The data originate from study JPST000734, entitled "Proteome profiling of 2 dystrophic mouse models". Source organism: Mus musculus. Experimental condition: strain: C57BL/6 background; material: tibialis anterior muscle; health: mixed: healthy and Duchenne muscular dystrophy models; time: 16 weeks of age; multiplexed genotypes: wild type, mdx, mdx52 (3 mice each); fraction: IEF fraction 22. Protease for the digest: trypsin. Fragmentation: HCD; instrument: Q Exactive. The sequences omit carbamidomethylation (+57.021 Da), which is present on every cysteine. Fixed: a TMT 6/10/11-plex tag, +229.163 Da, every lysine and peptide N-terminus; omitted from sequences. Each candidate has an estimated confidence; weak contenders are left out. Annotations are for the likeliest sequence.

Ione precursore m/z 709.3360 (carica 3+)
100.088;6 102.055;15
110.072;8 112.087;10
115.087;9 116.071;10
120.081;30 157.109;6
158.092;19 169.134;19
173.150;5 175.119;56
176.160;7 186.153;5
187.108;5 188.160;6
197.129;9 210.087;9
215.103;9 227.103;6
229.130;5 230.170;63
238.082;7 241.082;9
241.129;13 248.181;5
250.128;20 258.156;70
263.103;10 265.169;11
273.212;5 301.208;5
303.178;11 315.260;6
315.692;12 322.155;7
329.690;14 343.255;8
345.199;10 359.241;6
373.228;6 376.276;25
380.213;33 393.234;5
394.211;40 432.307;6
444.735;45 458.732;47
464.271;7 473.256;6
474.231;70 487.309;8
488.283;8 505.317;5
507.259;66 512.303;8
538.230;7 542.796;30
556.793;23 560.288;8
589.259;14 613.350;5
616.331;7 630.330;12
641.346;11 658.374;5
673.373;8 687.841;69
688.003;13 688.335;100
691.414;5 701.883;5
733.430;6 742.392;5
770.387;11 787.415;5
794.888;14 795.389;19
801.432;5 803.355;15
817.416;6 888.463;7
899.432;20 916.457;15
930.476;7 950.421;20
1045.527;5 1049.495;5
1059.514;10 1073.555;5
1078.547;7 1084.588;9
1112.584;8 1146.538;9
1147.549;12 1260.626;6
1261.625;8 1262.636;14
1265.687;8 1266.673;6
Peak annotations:
m/z 474.231: y(4)-64
m/z 258.156: y(2)-64
m/z 687.841: b(9)^2
m/z 507.259: b(6)^2
m/z 230.170: tag ion
m/z 175.119: y(1)
m/z 458.732: b(5)^2
m/z 394.211: b(4)^2
m/z 120.081: Imm-F
m/z 556.793: b(7)^2
m/z 899.432: b(5)-17
m/z 950.421: y(8)-64
m/z 795.389: b(11)^2 13C
m/z 158.092: y(1)-17
m/z 102.055: Imm-E
m/z 803.355: y(7)-64
m/z 916.457: b(5)
m/z 329.690: b(3)^2
m/z 794.888: b(11)^2
m/z 589.259: y(5)-64
m/z 688.003: p-64^3
m/z 630.330: b(8)^2
m/z 1147.549: y(10)-64 13C
m/z 265.169: b(2)^2
m/z 770.387: b(4)-17
m/z 641.346: b(3)-17
m/z 112.087: Imm-R-17
m/z 1146.538: y(10)-64
m/z 1084.588: a(7)
m/z 1112.584: b(7)
m/z 512.303: b(2)-17
m/z 888.463: a(5)
m/z 538.230: y(4)
m/z 322.155: y(2)
m/z 157.109: y(1)-18
m/z 373.228: b(1)
m/z 787.415: b(4)
m/z 658.374: b(3)
m/z 1049.495: y(9)-64
Sequence: E[Methyl]REEEPVFDVDSEM[Oxidation]R (confidence 90%)
Modifications: methylation on E1 and oxidation on M14
Monoisotopic mass: 2124.9837 Da
Precursor mass error: +1.2 ppm
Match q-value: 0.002
Protein match: Titin (Ttn, A2ASS6)
Organism: Mus musculus
Measured neutral mass: 2124.986 Da